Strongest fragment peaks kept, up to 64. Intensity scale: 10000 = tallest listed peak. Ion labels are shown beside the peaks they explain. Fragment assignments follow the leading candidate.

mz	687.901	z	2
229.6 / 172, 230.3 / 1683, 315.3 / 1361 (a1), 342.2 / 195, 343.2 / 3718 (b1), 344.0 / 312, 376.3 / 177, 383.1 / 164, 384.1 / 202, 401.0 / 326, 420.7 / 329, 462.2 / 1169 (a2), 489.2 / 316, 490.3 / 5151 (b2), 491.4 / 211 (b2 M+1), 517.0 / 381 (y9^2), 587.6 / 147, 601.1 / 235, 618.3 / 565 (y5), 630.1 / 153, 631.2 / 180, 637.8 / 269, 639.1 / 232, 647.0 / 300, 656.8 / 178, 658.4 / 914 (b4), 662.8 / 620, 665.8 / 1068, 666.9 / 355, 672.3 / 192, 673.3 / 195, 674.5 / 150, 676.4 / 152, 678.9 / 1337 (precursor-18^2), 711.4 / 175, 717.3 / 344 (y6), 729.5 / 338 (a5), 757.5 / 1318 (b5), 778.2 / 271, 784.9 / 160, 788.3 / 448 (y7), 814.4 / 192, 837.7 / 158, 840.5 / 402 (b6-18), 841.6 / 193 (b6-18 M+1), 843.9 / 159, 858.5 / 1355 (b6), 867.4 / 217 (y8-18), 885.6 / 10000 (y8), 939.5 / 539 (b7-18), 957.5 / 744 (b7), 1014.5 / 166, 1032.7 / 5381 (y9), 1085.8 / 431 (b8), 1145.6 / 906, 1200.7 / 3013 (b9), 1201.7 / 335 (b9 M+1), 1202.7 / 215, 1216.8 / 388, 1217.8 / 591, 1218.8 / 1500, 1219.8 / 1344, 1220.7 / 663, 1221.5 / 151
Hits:
#1 (tmt)-LFPAVTVQDR, probability 0.99
Elemental formula: C60[13C]4H104N15[15N]O17; Bond coverage: 9 of 9; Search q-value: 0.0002; Protein: RWD domain-containing protein (PAPYR_9082, A0ABQ8UAU0); Position in protein: 15-24; Taxon: Paratrimastix pyriformis; Observed mass: 1373.787 Da; Stretches of unproven order: none

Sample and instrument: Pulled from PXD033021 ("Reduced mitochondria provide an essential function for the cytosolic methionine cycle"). The sample analysed here came from Paratrimastix pyriformis. The sample: material: cells; tmt channels: differential centrifugation subcellular fractions (LOPIT). The sample was digested using trypsin. Measured on Orbitrap Fusion (CID). Expect fragment mass errors of up to 0.5 m/z.